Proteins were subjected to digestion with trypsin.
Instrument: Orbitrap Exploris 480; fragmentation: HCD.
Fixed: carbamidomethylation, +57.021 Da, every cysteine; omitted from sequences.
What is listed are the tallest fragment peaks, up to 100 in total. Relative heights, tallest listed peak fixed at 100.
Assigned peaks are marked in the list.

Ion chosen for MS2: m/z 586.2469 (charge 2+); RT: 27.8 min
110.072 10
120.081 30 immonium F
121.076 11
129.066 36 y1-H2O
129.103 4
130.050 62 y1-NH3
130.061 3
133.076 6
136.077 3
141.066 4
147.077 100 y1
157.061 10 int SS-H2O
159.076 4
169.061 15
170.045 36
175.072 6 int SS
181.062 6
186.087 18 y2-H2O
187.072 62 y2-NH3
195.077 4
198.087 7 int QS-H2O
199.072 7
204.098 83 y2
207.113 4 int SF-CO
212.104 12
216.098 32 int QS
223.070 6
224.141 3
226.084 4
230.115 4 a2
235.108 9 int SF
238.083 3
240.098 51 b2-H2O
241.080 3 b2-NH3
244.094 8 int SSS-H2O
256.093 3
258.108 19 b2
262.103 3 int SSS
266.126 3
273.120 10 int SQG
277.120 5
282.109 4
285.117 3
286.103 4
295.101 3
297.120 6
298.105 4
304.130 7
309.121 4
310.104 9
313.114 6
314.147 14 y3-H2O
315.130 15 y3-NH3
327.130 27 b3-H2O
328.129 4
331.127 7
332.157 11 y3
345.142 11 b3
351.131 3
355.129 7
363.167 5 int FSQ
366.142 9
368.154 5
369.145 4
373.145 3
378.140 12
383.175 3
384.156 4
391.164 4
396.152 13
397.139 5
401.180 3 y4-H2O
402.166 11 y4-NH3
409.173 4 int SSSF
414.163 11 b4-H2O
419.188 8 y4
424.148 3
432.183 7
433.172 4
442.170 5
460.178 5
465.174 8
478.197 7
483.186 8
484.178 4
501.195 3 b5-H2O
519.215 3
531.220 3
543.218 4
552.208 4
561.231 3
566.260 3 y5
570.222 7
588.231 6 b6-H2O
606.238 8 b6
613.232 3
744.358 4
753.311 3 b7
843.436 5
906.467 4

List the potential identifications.
EQSSSSFSQGQ, probability 99%